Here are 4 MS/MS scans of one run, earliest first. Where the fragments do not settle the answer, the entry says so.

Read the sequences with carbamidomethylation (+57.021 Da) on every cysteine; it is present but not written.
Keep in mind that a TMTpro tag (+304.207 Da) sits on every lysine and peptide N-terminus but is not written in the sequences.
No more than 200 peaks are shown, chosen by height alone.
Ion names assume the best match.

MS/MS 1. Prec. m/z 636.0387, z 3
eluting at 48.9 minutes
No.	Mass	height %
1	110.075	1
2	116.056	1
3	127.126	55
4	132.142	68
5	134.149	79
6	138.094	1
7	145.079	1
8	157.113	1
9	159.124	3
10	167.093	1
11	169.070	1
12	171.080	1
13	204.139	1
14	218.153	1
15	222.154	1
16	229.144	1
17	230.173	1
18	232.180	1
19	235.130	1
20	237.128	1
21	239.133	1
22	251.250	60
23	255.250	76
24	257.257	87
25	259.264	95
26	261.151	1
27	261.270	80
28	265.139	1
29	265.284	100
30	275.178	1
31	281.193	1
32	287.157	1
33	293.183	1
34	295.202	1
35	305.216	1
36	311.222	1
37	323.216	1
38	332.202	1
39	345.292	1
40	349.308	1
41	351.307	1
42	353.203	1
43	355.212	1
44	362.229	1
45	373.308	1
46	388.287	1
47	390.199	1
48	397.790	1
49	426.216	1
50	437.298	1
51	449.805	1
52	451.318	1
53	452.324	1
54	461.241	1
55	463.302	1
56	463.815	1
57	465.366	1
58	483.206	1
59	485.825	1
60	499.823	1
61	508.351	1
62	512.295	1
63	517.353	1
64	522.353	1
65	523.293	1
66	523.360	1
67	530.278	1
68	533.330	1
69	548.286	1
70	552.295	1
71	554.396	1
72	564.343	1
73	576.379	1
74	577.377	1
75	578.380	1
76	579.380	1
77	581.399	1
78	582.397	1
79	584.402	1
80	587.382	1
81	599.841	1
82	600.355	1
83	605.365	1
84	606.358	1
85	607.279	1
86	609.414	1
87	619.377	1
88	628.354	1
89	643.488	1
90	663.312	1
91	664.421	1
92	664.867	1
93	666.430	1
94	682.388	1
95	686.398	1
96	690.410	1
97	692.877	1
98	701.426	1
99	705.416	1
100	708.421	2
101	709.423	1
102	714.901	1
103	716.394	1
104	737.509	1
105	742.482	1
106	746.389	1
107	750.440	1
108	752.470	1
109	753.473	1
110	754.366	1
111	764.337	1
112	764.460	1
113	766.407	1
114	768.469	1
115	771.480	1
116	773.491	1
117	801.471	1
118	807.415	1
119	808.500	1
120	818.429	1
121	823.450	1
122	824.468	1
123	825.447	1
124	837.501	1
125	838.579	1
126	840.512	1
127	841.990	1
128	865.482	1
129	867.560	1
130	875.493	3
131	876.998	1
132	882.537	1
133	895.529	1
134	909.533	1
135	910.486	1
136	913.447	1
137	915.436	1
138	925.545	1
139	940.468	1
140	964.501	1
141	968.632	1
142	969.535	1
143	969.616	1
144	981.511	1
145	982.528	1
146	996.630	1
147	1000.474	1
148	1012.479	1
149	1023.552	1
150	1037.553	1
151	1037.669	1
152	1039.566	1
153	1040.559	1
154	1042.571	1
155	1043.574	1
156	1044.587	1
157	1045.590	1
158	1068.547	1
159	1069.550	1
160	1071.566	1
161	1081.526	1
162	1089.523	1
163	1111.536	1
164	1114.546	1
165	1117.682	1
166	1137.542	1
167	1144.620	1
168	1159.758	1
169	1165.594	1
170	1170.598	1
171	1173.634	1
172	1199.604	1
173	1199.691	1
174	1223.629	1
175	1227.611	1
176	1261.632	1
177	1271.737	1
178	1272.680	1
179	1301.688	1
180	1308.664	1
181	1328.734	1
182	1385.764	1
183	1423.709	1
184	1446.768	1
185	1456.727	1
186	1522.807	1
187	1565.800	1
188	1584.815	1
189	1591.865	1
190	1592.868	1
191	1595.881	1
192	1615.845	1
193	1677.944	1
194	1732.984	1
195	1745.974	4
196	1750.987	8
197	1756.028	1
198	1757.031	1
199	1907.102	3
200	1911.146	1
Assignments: 451.318 is y1; 522.353 is y2; 579.380 is y3; 708.421 is y4; 823.450 is y5; 910.486 is y6; 981.511 is y7; 1068.547 is y8; 737.509 is b1; 838.579 is b2; 463.302 is b3^2; 996.630 is b4; 599.841 is b6^2; 692.877 is b8^2; 690.410 is y4-H2O; 964.501 is y7-NH3; 533.330 is b5-H2O^2; 968.632 is a4; 305.216 is cleaved tag; 127.126 is reporter; 132.142 is reporter; 134.149 is reporter; 452.324 is y1 isotope; 523.360 is y2 isotope; 709.423 is y4 isotope; 1069.550 is y8 isotope
What it could be:
  KTSASDEGAK: very likely

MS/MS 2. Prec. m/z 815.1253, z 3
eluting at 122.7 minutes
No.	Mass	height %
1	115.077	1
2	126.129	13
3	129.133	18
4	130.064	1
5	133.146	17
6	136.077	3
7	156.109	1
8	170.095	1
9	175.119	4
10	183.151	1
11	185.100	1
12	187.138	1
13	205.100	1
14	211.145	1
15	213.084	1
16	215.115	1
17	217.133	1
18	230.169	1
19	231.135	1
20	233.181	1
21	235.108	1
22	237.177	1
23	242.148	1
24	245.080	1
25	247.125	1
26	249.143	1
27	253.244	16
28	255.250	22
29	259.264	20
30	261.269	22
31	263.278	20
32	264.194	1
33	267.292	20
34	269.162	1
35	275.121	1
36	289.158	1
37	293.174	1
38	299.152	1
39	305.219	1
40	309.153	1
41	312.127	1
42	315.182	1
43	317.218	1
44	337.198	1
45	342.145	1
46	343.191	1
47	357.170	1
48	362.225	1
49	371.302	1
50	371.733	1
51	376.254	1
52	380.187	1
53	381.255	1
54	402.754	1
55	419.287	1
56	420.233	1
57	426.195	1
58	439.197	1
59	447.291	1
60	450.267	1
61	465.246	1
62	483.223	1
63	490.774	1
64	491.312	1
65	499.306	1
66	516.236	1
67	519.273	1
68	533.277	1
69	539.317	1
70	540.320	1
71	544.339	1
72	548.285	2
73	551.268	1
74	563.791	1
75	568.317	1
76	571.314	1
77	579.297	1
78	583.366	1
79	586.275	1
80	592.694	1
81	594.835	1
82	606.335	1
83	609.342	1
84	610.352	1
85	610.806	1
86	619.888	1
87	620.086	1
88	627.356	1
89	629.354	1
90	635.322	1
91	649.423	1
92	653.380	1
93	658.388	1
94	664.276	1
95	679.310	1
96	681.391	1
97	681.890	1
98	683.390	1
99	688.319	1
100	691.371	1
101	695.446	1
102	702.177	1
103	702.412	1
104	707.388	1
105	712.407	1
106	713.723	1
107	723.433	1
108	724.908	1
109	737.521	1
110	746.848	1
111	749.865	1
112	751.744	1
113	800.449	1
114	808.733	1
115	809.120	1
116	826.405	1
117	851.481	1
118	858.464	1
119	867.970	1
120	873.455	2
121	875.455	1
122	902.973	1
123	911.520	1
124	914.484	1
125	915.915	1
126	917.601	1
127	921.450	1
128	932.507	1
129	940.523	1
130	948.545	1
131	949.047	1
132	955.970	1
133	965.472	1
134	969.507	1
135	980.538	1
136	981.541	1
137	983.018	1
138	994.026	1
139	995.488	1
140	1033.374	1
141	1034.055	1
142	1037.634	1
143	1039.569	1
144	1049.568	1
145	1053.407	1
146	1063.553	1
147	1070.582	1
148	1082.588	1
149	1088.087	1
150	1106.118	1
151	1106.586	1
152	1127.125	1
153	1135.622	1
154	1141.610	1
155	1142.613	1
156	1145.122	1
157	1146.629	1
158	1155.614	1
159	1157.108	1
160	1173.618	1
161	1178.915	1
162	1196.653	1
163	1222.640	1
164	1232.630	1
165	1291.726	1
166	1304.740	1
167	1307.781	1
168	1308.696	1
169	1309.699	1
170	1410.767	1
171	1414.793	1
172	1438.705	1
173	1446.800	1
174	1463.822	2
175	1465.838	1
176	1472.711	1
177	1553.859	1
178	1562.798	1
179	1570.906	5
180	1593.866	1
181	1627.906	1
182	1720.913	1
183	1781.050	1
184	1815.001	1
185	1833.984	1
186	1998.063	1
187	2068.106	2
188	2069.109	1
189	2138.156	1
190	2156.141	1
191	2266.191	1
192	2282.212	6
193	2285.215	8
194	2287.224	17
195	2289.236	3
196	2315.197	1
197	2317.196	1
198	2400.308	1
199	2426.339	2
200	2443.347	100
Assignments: 175.119 is y1; 548.285 is y4; 873.455 is y7; 653.380 is y8^2; 681.890 is y9^2; 1463.822 is y10; 1720.913 is y12; 2068.106 is y15; 376.254 is b1; 447.291 is b2; 610.352 is b3; 723.433 is b4; 980.538 is b6; 1570.906 is b9; 1781.050 is b11; 948.545 is b12^2; 2156.141 is b14; 380.187 is y6-NH3^2; 1446.800 is y10-NH3; 2138.156 is b14-H2O; 695.446 is a4; 809.120 is precursor-H2O^3; 2443.347 is precursor; 136.077 is Y immonium; 126.129 is reporter; 129.133 is reporter; 133.146 is reporter; 949.047 is b12^2 isotope; 981.541 is b6 isotope; 2069.109 is y15 isotope
What it could be:
  AAYLQETGKPLDEMLR: very likely

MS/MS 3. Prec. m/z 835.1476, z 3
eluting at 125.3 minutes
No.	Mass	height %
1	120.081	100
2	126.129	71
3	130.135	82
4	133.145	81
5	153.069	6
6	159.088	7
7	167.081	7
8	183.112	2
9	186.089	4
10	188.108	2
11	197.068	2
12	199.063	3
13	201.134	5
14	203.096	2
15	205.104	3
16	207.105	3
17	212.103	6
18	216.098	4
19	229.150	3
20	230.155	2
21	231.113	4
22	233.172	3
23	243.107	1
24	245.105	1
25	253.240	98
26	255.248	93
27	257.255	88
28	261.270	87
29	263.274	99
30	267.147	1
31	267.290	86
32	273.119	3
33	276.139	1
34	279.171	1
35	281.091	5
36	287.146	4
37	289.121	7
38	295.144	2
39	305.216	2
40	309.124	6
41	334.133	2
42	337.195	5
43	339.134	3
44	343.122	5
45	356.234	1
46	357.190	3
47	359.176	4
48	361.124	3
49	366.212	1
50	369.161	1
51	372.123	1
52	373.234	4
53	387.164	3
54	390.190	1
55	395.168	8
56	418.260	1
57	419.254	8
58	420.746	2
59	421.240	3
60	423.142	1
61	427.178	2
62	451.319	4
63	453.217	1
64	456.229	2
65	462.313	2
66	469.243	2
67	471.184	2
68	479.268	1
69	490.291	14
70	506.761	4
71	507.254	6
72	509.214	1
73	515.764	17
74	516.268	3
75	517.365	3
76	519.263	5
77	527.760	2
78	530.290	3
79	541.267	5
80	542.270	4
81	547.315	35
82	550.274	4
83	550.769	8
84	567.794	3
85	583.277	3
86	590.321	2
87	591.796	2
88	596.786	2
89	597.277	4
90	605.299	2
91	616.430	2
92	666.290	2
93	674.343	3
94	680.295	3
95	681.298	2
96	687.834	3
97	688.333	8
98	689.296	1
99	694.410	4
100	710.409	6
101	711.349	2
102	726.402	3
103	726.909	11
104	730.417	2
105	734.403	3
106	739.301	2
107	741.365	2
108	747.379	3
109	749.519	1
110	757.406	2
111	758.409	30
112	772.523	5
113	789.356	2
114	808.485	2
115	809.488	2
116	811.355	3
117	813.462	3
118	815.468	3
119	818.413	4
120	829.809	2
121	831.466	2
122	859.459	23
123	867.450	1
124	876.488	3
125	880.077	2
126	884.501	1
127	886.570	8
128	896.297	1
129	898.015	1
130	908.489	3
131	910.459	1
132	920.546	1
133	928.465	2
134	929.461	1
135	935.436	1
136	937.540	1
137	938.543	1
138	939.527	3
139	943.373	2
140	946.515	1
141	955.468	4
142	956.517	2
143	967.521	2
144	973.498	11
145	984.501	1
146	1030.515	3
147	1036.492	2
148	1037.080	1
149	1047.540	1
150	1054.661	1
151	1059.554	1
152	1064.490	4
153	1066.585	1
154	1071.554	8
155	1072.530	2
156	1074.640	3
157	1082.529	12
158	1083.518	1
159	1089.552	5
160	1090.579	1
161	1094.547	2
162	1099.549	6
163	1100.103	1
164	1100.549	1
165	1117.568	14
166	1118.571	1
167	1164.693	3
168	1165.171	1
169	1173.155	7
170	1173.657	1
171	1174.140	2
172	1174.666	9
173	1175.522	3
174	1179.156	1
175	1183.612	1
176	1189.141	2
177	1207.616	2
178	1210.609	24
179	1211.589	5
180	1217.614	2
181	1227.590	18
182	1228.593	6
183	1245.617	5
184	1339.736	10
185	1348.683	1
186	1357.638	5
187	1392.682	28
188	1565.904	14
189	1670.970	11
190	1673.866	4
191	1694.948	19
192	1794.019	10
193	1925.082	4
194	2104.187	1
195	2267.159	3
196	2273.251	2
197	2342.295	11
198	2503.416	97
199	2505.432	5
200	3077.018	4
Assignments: 451.319 is y1; 710.409 is y3; 938.543 is y5; 1164.693 is y7; 1339.736 is b6; 726.909 is b7^2; 1565.904 is b8; 1694.948 is b9; 1794.019 is b10; 1925.082 is b11; 2503.416 is precursor; 305.216 is cleaved tag; 126.129 is reporter; 130.135 is reporter; 133.145 is reporter
What it could be:
  QKTEDELLEVMQK: very likely

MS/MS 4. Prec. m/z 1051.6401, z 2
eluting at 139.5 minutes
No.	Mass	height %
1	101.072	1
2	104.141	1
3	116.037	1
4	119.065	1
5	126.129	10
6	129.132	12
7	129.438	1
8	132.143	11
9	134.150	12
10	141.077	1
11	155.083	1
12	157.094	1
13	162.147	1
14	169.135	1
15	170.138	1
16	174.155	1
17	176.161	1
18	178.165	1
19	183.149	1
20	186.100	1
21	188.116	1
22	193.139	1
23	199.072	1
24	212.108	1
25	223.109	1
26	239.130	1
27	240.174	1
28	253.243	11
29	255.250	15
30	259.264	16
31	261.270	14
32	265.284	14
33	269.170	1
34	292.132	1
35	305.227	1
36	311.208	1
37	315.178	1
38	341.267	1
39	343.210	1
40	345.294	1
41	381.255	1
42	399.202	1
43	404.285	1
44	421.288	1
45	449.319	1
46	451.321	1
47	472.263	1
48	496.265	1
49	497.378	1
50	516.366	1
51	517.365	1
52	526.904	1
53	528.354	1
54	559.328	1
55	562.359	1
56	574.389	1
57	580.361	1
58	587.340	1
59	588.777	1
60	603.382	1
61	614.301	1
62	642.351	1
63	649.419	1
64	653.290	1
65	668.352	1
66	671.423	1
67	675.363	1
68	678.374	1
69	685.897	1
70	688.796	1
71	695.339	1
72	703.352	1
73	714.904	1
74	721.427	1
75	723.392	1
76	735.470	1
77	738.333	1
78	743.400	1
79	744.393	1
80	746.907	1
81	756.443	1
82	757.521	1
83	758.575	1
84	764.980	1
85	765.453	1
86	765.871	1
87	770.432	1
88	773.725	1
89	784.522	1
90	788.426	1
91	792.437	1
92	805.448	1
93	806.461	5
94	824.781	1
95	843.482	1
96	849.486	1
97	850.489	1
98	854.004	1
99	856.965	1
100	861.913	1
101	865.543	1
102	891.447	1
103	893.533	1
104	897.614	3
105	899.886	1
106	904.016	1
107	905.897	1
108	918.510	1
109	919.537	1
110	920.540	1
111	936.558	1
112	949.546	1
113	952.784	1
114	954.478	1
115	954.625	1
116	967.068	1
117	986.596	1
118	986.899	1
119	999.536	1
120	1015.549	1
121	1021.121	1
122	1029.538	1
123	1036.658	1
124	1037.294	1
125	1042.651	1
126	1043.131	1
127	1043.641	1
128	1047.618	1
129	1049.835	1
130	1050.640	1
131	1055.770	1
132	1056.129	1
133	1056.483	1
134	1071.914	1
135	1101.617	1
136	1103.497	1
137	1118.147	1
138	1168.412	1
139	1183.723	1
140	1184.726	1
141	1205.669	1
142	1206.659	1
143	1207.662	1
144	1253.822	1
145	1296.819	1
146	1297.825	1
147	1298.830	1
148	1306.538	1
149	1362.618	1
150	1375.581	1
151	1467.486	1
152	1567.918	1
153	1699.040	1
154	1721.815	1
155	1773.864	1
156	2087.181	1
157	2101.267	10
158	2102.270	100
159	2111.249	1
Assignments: 451.321 is y1; 580.361 is y2; 806.461 is y4; 919.537 is y5; 1047.618 is y6; 1205.669 is y8; 404.285 is b1; 517.365 is b2; 574.389 is b3; 784.522 is b5; 897.614 is b6; 954.625 is b7; 1183.723 is b9; 1296.819 is b10; 562.359 is y2-H2O; 756.443 is y11-NH3^2; 1567.918 is y12-H2O; 1042.651 is precursor-H2O^2; 1043.131 is precursor-NH3^2; 2102.270 is precursor; 101.072 is Q immonium; 126.129 is reporter; 129.132 is reporter; 132.143 is reporter; 134.150 is reporter; 920.540 is y5 isotope; 1043.641 is precursor-NH3^2 isotope; 1184.726 is b9 isotope; 1297.825 is b10 isotope
What it could be:
  VLGPLIGTQIPEEK: toss-up

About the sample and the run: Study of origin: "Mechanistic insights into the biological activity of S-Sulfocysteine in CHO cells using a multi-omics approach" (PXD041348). The origin of the sample is Cricetulus griseus. Sample conditions: run type: fraction series; strain: CHO-K1 GS; material: cells; extract: tryptic peptides, high pH reversed-phase fraction; fraction: fraction 3. Peptides were generated by digestion with trypsin. Spectra from timsTOF Pro.